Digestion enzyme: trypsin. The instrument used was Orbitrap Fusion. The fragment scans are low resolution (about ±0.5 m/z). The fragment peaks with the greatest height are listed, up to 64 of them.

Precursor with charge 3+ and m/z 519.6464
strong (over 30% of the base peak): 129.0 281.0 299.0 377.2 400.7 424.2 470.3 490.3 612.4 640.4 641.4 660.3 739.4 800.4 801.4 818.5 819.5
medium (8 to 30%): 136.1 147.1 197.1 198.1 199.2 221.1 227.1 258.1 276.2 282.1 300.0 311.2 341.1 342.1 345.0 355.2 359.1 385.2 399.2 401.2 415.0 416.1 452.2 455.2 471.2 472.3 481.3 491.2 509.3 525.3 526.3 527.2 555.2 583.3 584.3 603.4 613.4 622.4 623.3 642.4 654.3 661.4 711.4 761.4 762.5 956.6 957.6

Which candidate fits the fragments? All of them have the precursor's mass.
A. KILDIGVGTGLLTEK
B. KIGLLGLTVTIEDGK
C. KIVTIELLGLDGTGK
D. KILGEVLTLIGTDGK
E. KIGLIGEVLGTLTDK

Answer: A

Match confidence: confident
Assignments:
b6 640.4
y8 818.5
y3 377.2
y6 660.3
b4 470.3
y8 isotope 819.5
y1-H2O 129.0
y4 490.3
b7 739.4
y6 isotope 661.4
b8++ 399.2
b4-H2O 452.2
b11-H2O++ 525.3
y2-H2O 258.1
y5 603.4
b6-H2O 622.4
y1 147.1
y4-H2O 472.3
y7 761.4
y2 276.2
b3 355.2
b4 isotope 471.2
b5 583.3
y4 isotope 491.2